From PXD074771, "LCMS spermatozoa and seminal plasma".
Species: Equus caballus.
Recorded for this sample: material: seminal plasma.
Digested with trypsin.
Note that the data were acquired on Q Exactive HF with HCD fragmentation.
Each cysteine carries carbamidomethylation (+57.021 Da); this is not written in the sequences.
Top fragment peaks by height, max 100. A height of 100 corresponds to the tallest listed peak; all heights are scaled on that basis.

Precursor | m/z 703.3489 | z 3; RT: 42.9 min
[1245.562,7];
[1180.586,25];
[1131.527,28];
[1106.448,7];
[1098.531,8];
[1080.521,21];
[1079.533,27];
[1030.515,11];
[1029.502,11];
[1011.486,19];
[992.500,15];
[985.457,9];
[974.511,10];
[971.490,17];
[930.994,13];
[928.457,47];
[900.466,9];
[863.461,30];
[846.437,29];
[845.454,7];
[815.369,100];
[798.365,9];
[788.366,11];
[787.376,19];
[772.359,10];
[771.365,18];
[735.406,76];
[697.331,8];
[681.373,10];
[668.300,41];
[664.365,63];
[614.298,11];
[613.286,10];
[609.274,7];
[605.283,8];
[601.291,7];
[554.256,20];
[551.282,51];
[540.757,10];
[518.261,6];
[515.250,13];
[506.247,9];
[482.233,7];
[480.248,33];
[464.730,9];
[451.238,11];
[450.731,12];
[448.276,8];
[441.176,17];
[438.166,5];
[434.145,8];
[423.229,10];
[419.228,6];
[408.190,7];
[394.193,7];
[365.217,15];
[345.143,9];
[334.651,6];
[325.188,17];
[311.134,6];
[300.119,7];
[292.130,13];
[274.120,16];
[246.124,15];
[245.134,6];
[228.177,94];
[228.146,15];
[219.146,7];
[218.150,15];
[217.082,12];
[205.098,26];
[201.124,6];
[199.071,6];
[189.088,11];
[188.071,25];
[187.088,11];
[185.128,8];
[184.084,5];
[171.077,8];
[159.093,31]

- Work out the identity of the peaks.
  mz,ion
218.150,y2
365.217,y3
480.248,y4
551.282,y5
664.365,y6
735.406,y7
863.461,y8
992.500,y9
1079.533,y10
1180.586,y11
441.176,b4
554.256,b5
668.300,b6
334.651,b6 2+
815.369,b7
408.190,b7 2+
928.457,b8
464.730,b8 2+
1029.502,b9
515.250,b9 2+
1245.562,b11
201.124,y2-NH3
845.454,y8-H2O
846.437,y8-NH3
423.229,y8-H2O 2+
974.511,y9-H2O
1011.486,b9-H2O
506.247,b9-H2O 2+
1098.531,b10-H2O
787.376,a7
171.077,int ST-H2O
185.128,int AL
189.088,int ST
199.071,int SE-H2O
217.082,int SE
345.143,int SEQ

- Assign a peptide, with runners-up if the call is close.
  1. DSTHLNFLTSEQALADFAK - 0.98

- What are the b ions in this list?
  b4, b5, b6, b7, b8, b9 and b11.

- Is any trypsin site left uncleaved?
  There are none.